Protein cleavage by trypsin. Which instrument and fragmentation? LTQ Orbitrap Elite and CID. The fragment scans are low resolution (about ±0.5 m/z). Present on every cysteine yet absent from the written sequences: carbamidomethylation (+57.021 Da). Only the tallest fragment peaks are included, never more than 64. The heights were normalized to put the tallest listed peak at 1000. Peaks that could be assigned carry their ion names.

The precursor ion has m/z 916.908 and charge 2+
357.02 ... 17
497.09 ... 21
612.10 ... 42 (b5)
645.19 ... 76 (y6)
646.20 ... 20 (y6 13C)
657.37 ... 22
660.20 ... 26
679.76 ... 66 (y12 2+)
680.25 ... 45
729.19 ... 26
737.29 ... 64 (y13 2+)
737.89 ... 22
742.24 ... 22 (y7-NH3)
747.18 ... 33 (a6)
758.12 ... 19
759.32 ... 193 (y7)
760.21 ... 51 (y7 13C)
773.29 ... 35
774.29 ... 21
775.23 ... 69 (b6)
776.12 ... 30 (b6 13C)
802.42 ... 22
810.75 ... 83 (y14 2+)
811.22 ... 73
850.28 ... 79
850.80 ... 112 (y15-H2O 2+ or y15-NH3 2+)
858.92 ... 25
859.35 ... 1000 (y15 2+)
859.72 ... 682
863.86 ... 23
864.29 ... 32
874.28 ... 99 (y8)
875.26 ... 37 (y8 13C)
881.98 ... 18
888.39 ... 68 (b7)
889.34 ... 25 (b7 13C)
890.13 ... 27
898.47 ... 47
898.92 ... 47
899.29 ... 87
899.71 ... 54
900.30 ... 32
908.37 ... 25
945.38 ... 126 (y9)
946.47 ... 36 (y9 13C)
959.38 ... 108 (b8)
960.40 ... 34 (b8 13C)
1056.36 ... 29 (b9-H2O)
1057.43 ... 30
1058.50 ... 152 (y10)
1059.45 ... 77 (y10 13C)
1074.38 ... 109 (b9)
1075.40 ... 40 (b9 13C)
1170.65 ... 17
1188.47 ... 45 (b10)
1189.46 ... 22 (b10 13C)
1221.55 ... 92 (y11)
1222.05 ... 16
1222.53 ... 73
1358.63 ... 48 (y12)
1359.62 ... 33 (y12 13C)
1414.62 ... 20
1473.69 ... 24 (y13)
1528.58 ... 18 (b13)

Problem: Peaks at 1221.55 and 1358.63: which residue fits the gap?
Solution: The difference is 137.08, which corresponds to histidine (H), residue mass 137.06.

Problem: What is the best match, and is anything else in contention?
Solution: DPFDHYLADNPNESAK
P(correct): 0.99
Alternative assignments: n/a

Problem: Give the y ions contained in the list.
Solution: y6, y7, y8, y9, y10, y11, y12, y13, y14 and y15.

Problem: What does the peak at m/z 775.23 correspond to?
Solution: Peak at m/z 775.23, assigned b6: the first 6 residues (DPFDHY), charge 1+.

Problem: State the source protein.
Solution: DNA topoisomerase 4 subunit B (parE, A0A7W9ZWT3, Rhizobium leguminosarum), residues 423 to 438 (not unique: other genes encoding it, 1).

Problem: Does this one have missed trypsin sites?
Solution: None were missed.